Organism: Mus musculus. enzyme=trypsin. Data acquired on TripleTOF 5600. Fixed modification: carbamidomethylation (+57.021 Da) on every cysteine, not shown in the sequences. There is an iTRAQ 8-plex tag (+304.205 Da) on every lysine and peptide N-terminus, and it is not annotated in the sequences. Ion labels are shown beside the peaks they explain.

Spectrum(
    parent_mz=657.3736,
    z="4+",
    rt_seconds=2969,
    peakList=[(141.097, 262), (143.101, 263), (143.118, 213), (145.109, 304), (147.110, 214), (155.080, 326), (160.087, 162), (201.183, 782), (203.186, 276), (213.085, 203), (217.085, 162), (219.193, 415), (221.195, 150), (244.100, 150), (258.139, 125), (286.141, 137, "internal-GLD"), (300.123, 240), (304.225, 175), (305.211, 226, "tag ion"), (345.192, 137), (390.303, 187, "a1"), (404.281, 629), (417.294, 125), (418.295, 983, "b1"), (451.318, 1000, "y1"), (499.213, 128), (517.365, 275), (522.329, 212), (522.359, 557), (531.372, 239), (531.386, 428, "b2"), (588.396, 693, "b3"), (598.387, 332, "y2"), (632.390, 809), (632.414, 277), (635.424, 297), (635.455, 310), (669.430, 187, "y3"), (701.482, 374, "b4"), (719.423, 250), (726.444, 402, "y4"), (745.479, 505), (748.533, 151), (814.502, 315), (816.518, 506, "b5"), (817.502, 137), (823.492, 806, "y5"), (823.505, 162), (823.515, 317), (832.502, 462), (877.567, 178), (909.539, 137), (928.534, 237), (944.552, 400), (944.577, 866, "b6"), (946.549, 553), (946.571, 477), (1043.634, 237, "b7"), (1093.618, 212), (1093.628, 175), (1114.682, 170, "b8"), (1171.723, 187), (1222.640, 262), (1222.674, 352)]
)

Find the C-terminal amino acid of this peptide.
Lysine, symbol K.

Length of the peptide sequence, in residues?
The peptide is 20 residues long.

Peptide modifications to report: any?
No, none to report.

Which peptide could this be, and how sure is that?
IIGLDQVAGMSETALPGAFK - 0.99
Likely also present: VLDLSNFEILAK (3+), giving b2 517.365, y2 522.359, b3 632.390, b4 745.479, b5 832.502, y5 877.567, b6 946.549, b7 1093.618